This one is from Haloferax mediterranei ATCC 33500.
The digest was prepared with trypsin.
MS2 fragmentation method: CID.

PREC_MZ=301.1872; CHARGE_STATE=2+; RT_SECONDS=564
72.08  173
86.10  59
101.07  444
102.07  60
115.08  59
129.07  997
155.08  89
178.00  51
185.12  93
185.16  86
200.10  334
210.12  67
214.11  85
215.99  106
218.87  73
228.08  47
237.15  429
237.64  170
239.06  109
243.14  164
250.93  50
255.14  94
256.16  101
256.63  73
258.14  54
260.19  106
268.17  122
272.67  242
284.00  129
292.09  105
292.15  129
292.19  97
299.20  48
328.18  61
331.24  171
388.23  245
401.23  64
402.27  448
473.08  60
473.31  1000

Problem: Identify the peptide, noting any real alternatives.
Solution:
1) GAAAALK [0.90]

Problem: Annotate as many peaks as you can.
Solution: 86.10 [imm(L/I)]; 101.07 [a2]; 102.07 [a2 isotope]; 129.07 [b2]; 200.10 [b3]; 214.11 [int AAA]; 237.15 [y5++]; 260.19 [y2]; 272.67 [y6++]; 292.19 [parent-H2O++]; 331.24 [y3]; 402.27 [y4]; 473.31 [y5]